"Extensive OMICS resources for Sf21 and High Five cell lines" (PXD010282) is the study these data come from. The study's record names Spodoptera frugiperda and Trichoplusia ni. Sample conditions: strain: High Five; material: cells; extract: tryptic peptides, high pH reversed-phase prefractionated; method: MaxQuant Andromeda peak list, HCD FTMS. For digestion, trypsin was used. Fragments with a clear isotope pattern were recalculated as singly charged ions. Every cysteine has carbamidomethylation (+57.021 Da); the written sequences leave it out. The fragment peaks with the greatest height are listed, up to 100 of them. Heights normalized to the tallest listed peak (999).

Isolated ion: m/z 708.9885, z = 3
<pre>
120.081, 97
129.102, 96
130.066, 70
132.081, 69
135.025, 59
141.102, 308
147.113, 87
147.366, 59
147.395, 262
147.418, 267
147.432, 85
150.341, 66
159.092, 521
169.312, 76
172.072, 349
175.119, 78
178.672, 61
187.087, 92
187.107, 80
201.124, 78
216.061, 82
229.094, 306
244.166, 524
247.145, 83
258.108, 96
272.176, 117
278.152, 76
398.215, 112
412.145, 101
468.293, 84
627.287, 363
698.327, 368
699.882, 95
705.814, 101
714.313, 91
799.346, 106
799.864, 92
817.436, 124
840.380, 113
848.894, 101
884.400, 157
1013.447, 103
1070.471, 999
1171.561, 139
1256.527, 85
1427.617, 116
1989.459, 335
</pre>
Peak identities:
y1 147.113
y3 398.215
y6 627.287
y7 698.327
y8 884.400
y9 1013.447
y10 1070.471
y11 1256.527
y13^2 714.313
y16^2 848.894
b2 172.072
b3 229.094
b14 1427.617
y1-H2O 129.102
y16-NH3^2 840.380
b5-NH3 412.145
int GAE 258.108
imm(W) 159.092
Peptide: NGGAEVGLGNWGEWAGGDHNK
Assignment confidence: confident, 99%
Mods: none
Elemental formula: C91H129N29O31
Bonds covered: 12 of 20
Protein: Glucosidase 2 subunit beta (LOC113496754, A0A7E5VUD8)
Residues: 437-457
Species: Trichoplusia ni